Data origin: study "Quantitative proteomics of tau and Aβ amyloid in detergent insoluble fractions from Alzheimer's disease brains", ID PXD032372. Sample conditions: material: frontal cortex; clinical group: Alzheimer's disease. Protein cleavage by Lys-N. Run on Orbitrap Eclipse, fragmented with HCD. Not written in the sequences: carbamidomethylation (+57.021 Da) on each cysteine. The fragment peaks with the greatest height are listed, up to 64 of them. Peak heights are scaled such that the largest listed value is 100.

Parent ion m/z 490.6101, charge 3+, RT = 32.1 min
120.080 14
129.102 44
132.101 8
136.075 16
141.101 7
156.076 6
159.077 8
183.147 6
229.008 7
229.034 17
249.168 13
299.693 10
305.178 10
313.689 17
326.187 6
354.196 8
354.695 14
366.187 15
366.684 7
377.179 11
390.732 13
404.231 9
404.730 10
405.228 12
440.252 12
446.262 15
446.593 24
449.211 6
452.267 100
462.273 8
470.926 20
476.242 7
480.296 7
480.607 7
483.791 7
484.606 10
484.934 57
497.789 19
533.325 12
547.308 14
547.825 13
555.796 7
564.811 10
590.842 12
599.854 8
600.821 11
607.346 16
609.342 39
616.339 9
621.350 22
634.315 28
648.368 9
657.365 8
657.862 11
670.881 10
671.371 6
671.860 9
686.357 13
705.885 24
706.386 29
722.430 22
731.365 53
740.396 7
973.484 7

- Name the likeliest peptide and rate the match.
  {"RLARELPSAVSRD": 0.99}

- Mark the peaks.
  b4^2 at 249.17; b5-17^2 at 305.18; b5^2 at 313.69; y7^2 at 366.19; y3 at 377.18; b8^2 at 462.27; y4 at 476.24; b4-17 at 480.30; precursor-18^3 at 484.61; precursor-17^3 at 484.93; b9^2 at 497.79; b11^2 at 590.84; y11^2 at 600.82; b5-17 at 609.34; y6 at 634.32; y12^2 at 657.37; y12^2 iso1 at 657.86; b6-17 at 722.43; y7 at 731.37; y9 at 973.48